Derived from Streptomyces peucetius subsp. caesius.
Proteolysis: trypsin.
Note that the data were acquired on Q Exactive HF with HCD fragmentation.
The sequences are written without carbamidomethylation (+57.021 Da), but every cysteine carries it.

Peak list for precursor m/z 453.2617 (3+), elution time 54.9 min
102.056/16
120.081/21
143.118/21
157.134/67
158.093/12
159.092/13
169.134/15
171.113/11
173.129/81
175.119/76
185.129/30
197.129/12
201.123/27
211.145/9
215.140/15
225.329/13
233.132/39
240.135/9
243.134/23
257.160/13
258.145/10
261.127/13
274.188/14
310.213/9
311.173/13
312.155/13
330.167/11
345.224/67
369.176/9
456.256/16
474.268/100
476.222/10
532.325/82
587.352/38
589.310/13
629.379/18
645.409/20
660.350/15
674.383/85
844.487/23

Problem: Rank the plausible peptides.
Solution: ALESLGISLEAVR [99%]

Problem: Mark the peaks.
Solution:
* 102.056 = imm E
* 143.118 = int. LG-CO
* 157.134 = a2
* 158.093 = y1-NH3
* 171.113 = int. LG
* 173.129 = int. SL-CO
* 175.119 = y1
* 185.129 = b2
* 201.123 = int. SL
* 215.140 = int. LE-CO
* 240.135 = int. SLG-H2O
* 243.134 = int. LE
* 257.160 = y2-NH3
* 258.145 = int. SLG
* 274.188 = y2
* 312.155 = int. LES-H2O
* 330.167 = int. LES
* 345.224 = y3
* 456.256 = y4-H2O
* 474.268 = y4
* 587.352 = y5
* 674.383 = y6
* 844.487 = y8

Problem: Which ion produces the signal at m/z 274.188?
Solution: That peak, m/z 274.188, is y2: the last 2 residues (VR), charge 1+.

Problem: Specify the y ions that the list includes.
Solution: y1, y2, y3, y4, y5, y6 and y8.

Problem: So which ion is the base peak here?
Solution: The m/z 474.268 peak is y4, meaning the last 4 residues (EAVR), charge 1+.

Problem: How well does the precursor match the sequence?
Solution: The m/z should be 453.2610 in theory, so the error is +1.5 ppm.